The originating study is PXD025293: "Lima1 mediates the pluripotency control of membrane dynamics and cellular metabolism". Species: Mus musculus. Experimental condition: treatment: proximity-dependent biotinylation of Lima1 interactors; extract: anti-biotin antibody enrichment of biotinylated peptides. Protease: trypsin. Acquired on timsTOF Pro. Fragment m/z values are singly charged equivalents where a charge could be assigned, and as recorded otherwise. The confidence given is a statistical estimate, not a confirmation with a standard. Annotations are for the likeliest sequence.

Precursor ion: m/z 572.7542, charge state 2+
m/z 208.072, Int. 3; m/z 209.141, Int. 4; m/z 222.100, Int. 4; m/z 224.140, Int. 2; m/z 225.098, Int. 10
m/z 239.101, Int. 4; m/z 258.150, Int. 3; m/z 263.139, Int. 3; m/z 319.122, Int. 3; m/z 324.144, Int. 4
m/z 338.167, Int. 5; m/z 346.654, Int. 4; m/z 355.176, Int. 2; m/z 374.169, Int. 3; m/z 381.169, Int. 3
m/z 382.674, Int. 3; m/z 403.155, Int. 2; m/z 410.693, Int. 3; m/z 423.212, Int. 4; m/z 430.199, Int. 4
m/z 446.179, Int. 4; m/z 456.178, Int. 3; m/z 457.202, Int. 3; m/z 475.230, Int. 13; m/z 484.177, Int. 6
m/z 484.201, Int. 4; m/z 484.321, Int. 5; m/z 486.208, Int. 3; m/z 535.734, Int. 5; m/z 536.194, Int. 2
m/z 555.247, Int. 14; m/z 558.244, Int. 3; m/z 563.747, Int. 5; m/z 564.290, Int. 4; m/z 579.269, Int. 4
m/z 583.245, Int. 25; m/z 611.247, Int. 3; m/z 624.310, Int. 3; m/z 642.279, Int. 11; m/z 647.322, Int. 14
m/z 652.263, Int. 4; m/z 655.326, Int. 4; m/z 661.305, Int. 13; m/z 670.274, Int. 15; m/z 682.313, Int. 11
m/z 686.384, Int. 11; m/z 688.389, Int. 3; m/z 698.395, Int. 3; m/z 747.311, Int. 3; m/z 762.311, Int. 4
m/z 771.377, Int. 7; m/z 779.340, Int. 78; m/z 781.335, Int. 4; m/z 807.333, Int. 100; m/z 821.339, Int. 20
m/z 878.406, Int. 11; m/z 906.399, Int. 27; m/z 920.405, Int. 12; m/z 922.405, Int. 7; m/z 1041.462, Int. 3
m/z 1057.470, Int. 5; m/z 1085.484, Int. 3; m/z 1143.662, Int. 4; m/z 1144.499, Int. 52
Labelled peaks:
ion	m/z
y(2)	239.10
y(3)	338.17
y(4)	475.23
y(5)	661.31
y(6)	821.34
y(7)	920.41
y(8)	1057.47
b(2)	225.10
b(4)	484.20
b(5)	670.27
b(6)	807.33
b(7)	906.40
b(5)-18	652.26
a(5)	642.28
a(6)	779.34
a(7)	878.41
parent-18^2	563.75
parent	1144.50
internal WHV	423.21
internal C[+57.0215]WH	484.18
internal HVC[+57.0215]W	583.25
First choice: SHVC[+57.0215]WHVYG (confidence 99%)
Precursor mass error: +1.6 ppm
Share of listed intensity explained: 69%
Cleavages seen: 7 of 8
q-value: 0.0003
Termini: one end was not made by the enzyme